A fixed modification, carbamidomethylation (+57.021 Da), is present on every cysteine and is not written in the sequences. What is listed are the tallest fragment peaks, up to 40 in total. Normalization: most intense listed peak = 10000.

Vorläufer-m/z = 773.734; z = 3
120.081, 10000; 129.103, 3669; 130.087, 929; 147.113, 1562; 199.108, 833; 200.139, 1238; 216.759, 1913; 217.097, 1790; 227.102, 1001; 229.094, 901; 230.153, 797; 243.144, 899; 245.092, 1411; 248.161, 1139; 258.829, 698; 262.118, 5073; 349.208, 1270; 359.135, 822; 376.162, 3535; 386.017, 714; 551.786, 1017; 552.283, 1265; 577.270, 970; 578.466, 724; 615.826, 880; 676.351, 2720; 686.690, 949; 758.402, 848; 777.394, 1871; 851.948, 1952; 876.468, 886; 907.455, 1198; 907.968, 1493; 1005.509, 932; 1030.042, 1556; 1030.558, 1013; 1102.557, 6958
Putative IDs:
* FNNLQTENKKPEVTPTETTK (confidence 99%)
Modified residues: none; Explained intensity: 79%; Backbone bonds with an ion: 12 of 19; Protein match: Polar tube protein 2 (H312_03393, A0A059EWU7); Residues: 283-302; Measured neutral mass: 2318.180 Da; Cleavage: one end was not made by the enzyme; Order taken from the database: F1-N2, L4-Q5, T6-K9, P15-E17
Interpreted peaks: 120.081 [imm F], 129.103 [y1-H2O+], 130.087 [y1-NH3+], 147.113 [y1+], 199.108 [internal-TP], 227.102 [internal-PE], 229.094 [internal-NN], 230.153 [y2-H2O+], 243.144 [internal-NK], 245.092 [b2-NH3+], 248.161 [y2+], 262.118 [b2+], 349.208 [y3+], 359.135 [b3-NH3+], 376.162 [b3+], 551.786 [y10++], 552.283 [y10++ iso1], 615.826 [y11++], 676.351 [y6+], 777.394 [y7+], 851.948 [y15++], 876.468 [y8+], 907.455 [y16-NH3++], 1005.509 [y9+], 1102.557 [y10+]

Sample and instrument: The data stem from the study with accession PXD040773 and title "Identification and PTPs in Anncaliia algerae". Sampled organism(s): Anncaliia algerae. Conditions of this sample: material: purified polar tubes from germinated spores; extract: total extract: 2.5% SDS with 100 mM DTT. Digested with trypsin. Fragmentation was carried out by HCD, with Q Exactive HF as the instrument.